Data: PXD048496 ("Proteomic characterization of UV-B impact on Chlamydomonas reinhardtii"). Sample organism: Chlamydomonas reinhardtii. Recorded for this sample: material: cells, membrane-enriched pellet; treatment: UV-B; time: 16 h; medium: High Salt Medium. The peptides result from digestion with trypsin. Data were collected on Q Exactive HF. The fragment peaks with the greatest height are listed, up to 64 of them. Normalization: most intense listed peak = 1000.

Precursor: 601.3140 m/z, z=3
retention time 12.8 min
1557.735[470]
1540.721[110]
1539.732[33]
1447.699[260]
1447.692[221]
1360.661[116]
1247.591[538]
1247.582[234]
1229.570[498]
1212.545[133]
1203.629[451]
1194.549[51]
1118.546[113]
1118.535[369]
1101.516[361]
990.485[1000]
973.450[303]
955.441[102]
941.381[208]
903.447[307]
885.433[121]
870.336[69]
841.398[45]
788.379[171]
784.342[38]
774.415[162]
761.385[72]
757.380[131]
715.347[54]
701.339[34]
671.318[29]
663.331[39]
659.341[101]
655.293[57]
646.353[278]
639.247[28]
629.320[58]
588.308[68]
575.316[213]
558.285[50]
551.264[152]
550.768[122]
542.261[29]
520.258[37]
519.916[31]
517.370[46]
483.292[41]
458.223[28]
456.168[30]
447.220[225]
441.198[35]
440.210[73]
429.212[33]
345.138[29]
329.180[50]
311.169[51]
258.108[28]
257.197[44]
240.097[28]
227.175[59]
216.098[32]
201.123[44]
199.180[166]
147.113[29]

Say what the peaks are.
147.113	y(1)
447.220	y(4)
575.316	y(5)
646.353	y(6)
774.415	y(7)
903.447	y(8)
990.485	y(9)
1118.546	y(10)
1247.582	y(11)
1360.661	y(12)
1447.699	y(13)
788.379	y(14)(2+)
227.175	b(2)
429.212	y(4)-18
558.285	y(5)-17
629.320	y(6)-17
757.380	y(7)-17
885.433	y(8)-18
973.450	y(9)-17
1101.516	y(10)-17
550.768	y(10)-18(2+)
551.264	y(10)-17(2+)
1229.570	y(11)-18
715.347	y(13)-18(2+)
1557.735	y(14)-18
199.180	a(2)
201.123	int(SI)
216.098	int(QS)
240.097	int(EQ-18)
258.108	int(EQ)
311.169	int(LQS-18)
329.180	int(LQS)
345.138	int(EQS)
458.223	int(QSIE)

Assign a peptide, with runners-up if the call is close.
1) ILQSIEQSEQAKGNEK (prob. 0.99)